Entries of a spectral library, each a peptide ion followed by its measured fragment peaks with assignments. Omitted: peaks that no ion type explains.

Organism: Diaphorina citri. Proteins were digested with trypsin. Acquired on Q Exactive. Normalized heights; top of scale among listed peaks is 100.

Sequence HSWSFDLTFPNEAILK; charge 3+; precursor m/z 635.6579
147.113 19 y1
159.091 8 imm W
187.144 7 y3^2+
197.128 13 int LT-18
212.103 28 int PN
215.138 11 int LT
221.129 17 int TF-28
225.099 28 b2
226.082 7 int NE-18
244.092 11 int NE
249.123 7 int TF
260.196 13 y2
263.101 7 int FD
315.129 12 int NEA
341.143 28 int PNE
373.281 7 y3
392.733 29 y7^2+
393.233 29 y7^2+ isotope
411.177 10 b3
412.182 69 int PNEA
444.320 12 y4
480.202 7 b4-18
498.211 14 b4
525.265 29 int PNEAI
645.271 9 b5
687.403 14 y6
742.286 7 b6-18
760.306 56 b6
784.458 100 y7
873.389 16 b7
931.524 18 y8
956.420 27 b8-18
957.422 31 b8-18 isotope
974.448 8 b8
Reliability: confident, 99%

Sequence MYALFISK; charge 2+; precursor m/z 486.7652
84.081 13 imm K-17
86.097 47 imm L/I
104.053 100 imm M
120.081 37 imm F
129.103 11 y1-18
136.076 43 imm Y
147.113 13 y1
185.128 16 int AL
201.123 8 int IS
233.165 13 int LF-28
234.145 40 y2
235.107 11 int YA
261.160 12 int LF
267.116 94 a2
295.109 15 b2
332.196 27 int ALF
347.228 11 y3
348.191 12 int YAL
366.149 9 b3
607.376 12 y5
678.417 30 y6
Reliability: confident, 99%

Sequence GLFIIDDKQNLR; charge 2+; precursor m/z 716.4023
101.071 2 imm Q
120.081 100 imm F
143.118 18 a2
171.113 14 b2
175.119 13 y1
199.181 5 int II-28
227.176 2 int II
233.164 15 int LF-28
261.160 10 int LF
288.202 3 y2
318.181 55 b3
387.213 4 y6^2+
402.245 4 y3
403.270 6 a4
431.264 12 b4
444.728 7 y7^2+
501.272 15 y8^2+
530.303 8 y4
557.812 8 y9^2+
631.348 12 y10^2+
658.404 18 y5
773.426 12 y6
888.454 34 y7
1001.540 41 y8
1114.612 11 y9
Reliability: confident, 99%